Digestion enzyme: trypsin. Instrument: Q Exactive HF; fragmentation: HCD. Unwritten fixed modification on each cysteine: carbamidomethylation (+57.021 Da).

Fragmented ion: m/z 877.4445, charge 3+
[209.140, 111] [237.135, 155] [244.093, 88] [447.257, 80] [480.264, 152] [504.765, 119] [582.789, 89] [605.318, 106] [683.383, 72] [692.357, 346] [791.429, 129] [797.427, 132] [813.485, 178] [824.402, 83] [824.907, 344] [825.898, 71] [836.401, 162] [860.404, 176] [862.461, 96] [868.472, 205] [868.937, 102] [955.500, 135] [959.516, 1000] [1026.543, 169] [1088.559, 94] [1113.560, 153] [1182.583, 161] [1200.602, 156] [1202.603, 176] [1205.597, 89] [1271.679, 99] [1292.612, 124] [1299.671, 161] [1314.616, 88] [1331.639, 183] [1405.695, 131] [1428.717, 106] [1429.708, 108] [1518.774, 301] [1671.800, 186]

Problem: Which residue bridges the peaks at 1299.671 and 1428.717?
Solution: They sit 129.046 apart, and that matches glutamate (E) (residue mass 129.043).

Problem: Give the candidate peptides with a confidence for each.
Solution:
  RIGENLNASASSVENEPAVSSATQAK, probability 99%

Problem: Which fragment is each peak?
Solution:
- y4, 447.257
- y6, 605.318
- y7, 692.357
- y8, 791.429
- y9, 862.461
- y10, 959.516
- y10^2+, 480.264
- y11, 1088.559
- y12, 1202.603
- y13, 1331.639
- b6, 683.383
- b7, 797.427
- b8, 868.472
- b9, 955.500
- b10, 1026.543
- b11, 1113.560
- b12, 1200.602
- b13, 1299.671
- b14, 1428.717
- b16, 1671.800
- b16^2+, 836.401
- y13-NH3, 1314.616
- b10-H2O^2+, 504.765
- b12-H2O, 1182.583
- a13, 1271.679
- internal EN, 244.093

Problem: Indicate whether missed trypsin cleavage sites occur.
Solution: Missed cleavage count: 1; located after R1.